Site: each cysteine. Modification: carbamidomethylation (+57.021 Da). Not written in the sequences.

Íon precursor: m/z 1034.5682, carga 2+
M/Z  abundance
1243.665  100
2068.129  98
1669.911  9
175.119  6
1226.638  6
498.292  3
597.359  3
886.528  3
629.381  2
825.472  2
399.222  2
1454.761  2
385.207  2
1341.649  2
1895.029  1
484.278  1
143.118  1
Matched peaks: 175.119 (y1 +R), 629.381 (y5), 886.528 (y7 +TR), 1243.665 (y10 +PME), 1669.911 (y14), 399.222 (b4), 498.292 (b5 +V), 597.359 (b6 +V), 825.472 (b8 +ID), 1226.638 (y10-17), 1454.761 (y12-17), 143.118 (a2), 2068.129 (p)
ID: GIIDVVIDPMETRPMIIR (prob. 90%)
Modified residues: none | Chemical formula: C91H158N24O26S2 | Matched intensity: 98% | Bonds covered: 7 of 17 | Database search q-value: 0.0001 | Protein match: Acetyl-CoA/ propionyl-CoA carboxylase, carboxyltransferase subunit (accB, A0A060HG54) | Residues: 475-492 | Taxon: Nitrososphaera viennensis | Precursor neutral mass: 2067.122 Da | Residues the ladder does not order: G1-D4, I7-D8, P9-E11, T12-R13, P14-I17

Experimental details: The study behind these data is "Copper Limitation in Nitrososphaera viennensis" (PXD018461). The sample was obtained from Nitrososphaera viennensis EN76. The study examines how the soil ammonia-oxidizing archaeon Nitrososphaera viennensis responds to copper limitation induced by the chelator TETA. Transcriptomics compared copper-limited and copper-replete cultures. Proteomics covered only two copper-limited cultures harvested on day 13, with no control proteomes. Protease for the digest: trypsin. The spectra were recorded on Q Exactive Plus. Processing: isotope clusters collapsed and converted to charge 1; other peaks left as measured.